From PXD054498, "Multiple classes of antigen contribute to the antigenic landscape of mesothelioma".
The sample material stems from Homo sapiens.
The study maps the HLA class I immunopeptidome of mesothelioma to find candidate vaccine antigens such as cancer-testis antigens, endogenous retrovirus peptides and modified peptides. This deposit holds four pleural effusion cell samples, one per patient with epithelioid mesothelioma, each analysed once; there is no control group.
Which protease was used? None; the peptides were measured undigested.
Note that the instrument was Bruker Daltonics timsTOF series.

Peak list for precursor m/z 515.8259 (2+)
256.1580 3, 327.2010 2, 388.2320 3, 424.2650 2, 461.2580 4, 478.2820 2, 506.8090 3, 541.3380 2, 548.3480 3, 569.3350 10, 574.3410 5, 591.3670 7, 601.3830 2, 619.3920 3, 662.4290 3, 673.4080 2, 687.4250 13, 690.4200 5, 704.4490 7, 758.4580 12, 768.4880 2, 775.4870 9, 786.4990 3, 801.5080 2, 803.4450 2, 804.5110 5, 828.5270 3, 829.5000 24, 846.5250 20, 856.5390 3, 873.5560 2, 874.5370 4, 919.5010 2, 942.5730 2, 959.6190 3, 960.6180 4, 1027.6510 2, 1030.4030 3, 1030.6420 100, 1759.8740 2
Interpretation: ALAALIFRR
Confidence: secure
Runners-up: nothing close
Modified residues: none
Precursor error: -7.3 ppm
Bonds covered: 7 of 8
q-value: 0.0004
Protein match: Ubiquitin-conjugating enzyme E2 J1 (UBE2J1, Q9Y385)
Residues: 297-305
Organism: Homo sapiens
Observed mass: 1029.637 Da
Order not fixed by the main ion series: F7-R8
Marked peaks: 256.1580 b3; 327.2010 b4; 461.2580 y3-NH3; 478.2820 y3; 506.8090 precursor-H2O 2+; 574.3410 y4-NH3; 591.3670 y4; 687.4250 y5-NH3; 704.4490 y5; 758.4580 y6-NH3; 775.4870 y6; 828.5270 a8; 829.5000 y7-NH3; 846.5250 y7; 856.5390 b8; 942.5730 y8-NH3; 959.6190 y8; 1030.6420 precursor